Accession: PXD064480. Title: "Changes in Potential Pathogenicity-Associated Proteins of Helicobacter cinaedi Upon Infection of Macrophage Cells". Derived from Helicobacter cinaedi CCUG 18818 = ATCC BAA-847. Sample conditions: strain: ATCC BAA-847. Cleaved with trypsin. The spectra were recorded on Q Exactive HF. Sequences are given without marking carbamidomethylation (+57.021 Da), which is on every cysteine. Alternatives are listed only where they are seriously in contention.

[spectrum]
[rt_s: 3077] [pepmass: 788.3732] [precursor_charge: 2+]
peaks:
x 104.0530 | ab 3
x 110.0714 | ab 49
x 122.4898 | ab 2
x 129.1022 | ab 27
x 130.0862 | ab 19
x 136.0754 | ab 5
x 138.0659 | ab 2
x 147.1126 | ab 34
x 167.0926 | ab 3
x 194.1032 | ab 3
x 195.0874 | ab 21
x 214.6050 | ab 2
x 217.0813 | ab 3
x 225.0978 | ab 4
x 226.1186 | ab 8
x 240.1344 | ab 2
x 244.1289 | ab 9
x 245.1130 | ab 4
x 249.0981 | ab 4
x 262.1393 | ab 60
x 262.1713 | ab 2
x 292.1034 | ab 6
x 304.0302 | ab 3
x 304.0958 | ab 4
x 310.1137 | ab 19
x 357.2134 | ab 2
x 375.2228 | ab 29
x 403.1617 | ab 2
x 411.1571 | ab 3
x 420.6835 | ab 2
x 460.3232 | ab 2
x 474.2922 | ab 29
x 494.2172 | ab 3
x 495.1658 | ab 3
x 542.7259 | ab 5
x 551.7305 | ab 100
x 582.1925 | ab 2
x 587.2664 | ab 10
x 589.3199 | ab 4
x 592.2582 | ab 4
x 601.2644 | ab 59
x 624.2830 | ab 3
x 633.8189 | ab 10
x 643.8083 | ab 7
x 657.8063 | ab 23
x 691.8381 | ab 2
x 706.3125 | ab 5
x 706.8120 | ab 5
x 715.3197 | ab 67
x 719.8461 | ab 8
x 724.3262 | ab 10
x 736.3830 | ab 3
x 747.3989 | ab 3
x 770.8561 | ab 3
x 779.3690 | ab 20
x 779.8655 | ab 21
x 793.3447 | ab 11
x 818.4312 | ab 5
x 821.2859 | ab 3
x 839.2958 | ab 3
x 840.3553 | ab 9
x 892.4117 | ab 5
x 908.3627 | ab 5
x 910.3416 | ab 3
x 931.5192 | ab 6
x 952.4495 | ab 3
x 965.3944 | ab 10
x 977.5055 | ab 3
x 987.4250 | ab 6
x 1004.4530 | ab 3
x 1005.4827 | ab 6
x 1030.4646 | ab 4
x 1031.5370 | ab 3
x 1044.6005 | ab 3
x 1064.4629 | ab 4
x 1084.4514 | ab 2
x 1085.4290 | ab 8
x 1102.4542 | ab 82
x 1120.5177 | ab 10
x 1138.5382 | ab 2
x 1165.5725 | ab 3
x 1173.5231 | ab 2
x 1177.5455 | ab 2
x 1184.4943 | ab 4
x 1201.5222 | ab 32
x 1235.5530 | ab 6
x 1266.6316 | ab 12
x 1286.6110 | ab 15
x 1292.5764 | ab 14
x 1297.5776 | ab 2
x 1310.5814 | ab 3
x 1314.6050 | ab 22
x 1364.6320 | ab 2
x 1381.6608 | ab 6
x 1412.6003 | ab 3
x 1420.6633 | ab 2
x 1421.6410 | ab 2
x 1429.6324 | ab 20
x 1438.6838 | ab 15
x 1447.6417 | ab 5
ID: HGDTGRSEFDVLDK, high
Chemical formula: C66H102N20O25
Precursor mass error: -0.4 ppm
Share of listed intensity explained: 81%
Bond coverage: 11 of 13
Protein: Phosphate ABC transporter substrate-binding protein (HCBAA847_0507, A0AAI8QGH7)
Neutral mass: 1574.732 Da
Residues the ladder does not order: G5-R6, S7-E8
Peak annotations: 551.7305 is b10++, 1102.4542 is b10, 715.3197 is b13++, 262.1393 is y2, 601.2644 is b11++, 110.0714 is immonium H, 147.1126 is y1, 1201.5222 is b11, 474.2922 is y4, 375.2228 is y3, 129.1022 is y1-H2O, 657.8063 is b12++, 1314.6050 is b12, 195.0874 is b2, 779.8655 is precursor-NH3++, 1429.6324 is b13, 779.3690 is precursor-H2O++, 310.1137 is b3, 130.0862 is y1-NH3, 1286.6110 is a12, 1438.6838 is y13, 1266.6316 is y11, 633.8189 is y11++, 840.3553 is b8, 244.1289 is y2-H2O, 719.8461 is y13++, 1085.4290 is b10-NH3, 1381.6608 is y12, 292.1034 is b3-H2O, 987.4250 is b9, 542.7259 is b10-H2O++, 706.8120 is b13-NH3++, 706.3125 is b13-H2O++, 589.3199 is y5, 592.2582 is b11-H2O++, 245.1130 is y2-NH3, 1184.4943 is b11-NH3, 494.2172 is b9++, 167.0926 is a2, 411.1571 is b4, 624.2830 is b6, 736.3830 is y6, 217.0813 is internal-DT, 1412.6003 is b13-NH3, 1165.5725 is y10, 1364.6320 is y12-NH3, 1084.4514 is b10-H2O, 1173.5231 is a11, 357.2134 is y3-H2O, 420.6835 is b8++, 1297.5776 is b12-NH3, 1421.6410 is y13-NH3, 1420.6633 is y13-H2O